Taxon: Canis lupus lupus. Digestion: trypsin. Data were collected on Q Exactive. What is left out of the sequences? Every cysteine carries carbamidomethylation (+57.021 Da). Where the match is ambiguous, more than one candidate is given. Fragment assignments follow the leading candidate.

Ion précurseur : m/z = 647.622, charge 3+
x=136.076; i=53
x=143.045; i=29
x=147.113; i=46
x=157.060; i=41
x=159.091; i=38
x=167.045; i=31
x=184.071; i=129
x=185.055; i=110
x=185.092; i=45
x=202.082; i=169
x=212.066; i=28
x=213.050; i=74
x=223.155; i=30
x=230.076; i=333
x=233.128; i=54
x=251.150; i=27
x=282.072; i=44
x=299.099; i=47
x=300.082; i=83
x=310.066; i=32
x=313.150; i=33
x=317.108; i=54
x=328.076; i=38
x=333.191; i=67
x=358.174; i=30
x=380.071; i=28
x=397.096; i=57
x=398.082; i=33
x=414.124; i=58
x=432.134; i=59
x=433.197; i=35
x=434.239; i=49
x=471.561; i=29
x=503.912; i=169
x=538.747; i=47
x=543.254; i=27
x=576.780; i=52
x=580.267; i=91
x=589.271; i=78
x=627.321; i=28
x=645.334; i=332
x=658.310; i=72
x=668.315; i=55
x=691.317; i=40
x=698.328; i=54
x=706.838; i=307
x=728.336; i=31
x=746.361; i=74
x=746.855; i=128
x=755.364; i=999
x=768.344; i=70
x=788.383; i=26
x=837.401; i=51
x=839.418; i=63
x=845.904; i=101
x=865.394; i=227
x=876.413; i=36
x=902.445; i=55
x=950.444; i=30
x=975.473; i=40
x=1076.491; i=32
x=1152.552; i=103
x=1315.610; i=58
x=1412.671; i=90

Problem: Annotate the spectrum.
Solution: imm. Y 136.076, y1 147.113, imm. W 159.091, a2 202.082, b2-18 212.066, b2-17 213.050, b2 230.076, b3-18 299.099, b3-17 300.082, internal-PNT 313.150, b3 317.108, y2 333.191, internal-PPY 358.174, b4-18 414.124, b4 432.134, y3 434.239, internal-PPYGQ 543.254, y10^2+ 576.780, y5-18 627.321, y5 645.334, y11^2+ 658.310, y12-17^2+ 698.328, y12^2+ 706.838, y13-18^2+ 746.361, y13-17^2+ 746.855, y13^2+ 755.364, y7 839.418, y8-17 950.444, y10 1152.552, y11 1315.610, y12 1412.671

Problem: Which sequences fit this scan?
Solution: NDSDPPYGQQGHPNTWK (near certain)